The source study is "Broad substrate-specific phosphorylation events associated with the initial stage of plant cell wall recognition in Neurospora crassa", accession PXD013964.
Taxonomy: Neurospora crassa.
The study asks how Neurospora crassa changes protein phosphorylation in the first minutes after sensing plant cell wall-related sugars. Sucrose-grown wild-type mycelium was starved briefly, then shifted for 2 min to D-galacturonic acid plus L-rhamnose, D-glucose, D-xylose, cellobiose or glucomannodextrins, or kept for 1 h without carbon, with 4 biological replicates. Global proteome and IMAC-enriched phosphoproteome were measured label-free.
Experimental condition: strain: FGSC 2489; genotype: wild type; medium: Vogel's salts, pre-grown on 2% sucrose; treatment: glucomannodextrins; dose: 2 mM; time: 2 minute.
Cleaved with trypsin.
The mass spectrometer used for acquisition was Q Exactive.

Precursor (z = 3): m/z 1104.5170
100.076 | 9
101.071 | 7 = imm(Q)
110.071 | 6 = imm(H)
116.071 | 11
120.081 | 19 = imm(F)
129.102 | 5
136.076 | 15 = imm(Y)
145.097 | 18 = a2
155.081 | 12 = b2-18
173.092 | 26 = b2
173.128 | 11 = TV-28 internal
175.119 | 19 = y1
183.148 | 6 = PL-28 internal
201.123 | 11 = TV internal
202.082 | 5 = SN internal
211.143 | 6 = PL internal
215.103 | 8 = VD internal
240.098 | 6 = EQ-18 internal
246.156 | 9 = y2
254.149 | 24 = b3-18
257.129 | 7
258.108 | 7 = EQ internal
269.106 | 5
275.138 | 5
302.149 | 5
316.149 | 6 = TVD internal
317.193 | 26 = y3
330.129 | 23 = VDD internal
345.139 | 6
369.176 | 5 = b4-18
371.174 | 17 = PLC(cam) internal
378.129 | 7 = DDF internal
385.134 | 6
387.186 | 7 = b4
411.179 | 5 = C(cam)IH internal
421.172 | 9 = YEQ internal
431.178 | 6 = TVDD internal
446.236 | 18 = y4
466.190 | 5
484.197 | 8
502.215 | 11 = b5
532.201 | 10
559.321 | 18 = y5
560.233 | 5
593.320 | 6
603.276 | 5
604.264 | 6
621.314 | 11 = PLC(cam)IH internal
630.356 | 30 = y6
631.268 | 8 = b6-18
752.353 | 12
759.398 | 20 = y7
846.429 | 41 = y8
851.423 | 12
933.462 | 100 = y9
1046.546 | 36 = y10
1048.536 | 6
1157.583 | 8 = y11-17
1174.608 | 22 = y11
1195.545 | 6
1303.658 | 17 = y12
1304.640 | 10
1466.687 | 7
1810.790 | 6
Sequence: ATVDDFPLC(cam)IHM(ox)VSNEYEQLSSEALEAAR 0.99
Modified residues: carbamidomethylation on C9 and oxidation on M12 | Calculated monoisotopic mass: 3310.5122 Da | Error: +5.1 ppm | Share of listed intensity explained: 80% | Bonds covered: 15 of 28 | From protein: 60S ribosomal protein L10 (NCU08964, Q7S7F0) | Location: 41-69 | Order not fixed by the main ion series: A1-T2, V3-D4, F6-Y17